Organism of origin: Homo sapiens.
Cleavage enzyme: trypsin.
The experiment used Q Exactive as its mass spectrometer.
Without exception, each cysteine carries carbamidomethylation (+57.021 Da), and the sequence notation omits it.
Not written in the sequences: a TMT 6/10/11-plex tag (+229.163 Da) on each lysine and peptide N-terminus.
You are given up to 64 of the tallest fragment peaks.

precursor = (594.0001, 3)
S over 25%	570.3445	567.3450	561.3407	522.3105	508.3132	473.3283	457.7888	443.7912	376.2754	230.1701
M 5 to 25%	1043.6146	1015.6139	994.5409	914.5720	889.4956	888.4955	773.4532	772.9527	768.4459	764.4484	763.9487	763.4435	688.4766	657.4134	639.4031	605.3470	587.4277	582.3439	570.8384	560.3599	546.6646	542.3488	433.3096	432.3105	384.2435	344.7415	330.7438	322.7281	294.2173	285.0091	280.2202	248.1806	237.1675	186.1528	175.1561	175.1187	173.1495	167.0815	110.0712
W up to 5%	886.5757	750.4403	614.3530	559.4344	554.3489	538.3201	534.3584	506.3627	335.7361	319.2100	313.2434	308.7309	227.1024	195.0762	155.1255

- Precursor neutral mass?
  1778.978 Da, from (m/z − 1.00728) × 3.

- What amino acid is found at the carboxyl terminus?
  Lysine, K.

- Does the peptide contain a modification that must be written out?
  Yes. Modification list: phosphorylation on S7.

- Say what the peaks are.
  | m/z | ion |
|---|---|
| 230.1701 | tag ion |
| 473.3283 | y2 |
| 522.3105 | b5^2 |
| 457.7888 | b4^2 |
| 376.2754 | y1 |
| 561.3407 | p-98^3 |
| 587.4277 | b1 |
| 344.7415 | b2^2 |
| 639.4031 | y4-98 |
| 294.2173 | b1^2 |
| 605.3470 | b7-98^2 |
| 542.3488 | y3-98 |
| 1043.6146 | b5 |
| 1015.6139 | a5 |
| 688.4766 | b2 |
| 994.5409 | y7-98 |
| 914.5720 | b4 |
| 237.1675 | y2^2 |
| 768.4459 | y5-98 |
| 570.8384 | b6^2 |
| 335.7361 | b2-18^2 |
| 559.4344 | a1 |
| 886.5757 | a4 |

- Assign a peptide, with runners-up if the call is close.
  * KTPEEPS[Phospho]PK, probability 99%

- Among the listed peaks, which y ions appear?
  y1 and y2.

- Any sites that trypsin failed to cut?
  The sequence shows 1: after K1.

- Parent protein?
  GDP-fucose transporter 1 (SLC35C1, Q96A29), residues 347 to 355.